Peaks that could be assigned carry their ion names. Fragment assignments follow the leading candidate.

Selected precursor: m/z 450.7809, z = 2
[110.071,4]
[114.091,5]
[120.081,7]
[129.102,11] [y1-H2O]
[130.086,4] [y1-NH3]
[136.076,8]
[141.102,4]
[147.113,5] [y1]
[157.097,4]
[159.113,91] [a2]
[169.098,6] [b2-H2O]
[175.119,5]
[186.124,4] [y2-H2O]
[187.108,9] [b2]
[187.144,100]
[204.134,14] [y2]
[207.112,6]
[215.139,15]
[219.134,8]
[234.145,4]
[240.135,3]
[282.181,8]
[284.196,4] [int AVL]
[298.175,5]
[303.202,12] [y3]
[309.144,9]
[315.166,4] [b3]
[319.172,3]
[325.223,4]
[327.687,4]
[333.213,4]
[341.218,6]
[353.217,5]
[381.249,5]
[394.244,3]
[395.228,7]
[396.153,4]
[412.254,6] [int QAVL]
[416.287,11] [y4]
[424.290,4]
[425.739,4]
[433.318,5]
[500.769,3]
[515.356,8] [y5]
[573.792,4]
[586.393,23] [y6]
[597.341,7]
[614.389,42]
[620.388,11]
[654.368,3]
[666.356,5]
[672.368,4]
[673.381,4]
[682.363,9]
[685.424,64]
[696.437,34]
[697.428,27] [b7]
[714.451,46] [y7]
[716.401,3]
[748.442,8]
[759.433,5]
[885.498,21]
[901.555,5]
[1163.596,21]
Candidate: SVQAVLVGK, 99%
Modifications: none
Chemical formula: C40H73N11O12
Calculated monoisotopic mass: 899.5440 Da
Mass error: +3.6 ppm
Source protein: E3 ubiquitin-protein ligase MYCBP2 (MYCBP2, O75592)
Protein positions: 326-334
Taxon: Homo sapiens
Observed mass: 899.547 Da
Order taken from the database: S1-V2

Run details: Organism: Homo sapiens. Sample details: material: primary tumor tissue (colon); clinical group: gastrointestinal stromal tumor; extract: HLA class I peptides (W6/32 immunoprecipitation). Was there a digestion step? No, the peptides were measured without protease treatment. Acquired on Orbitrap Ascend.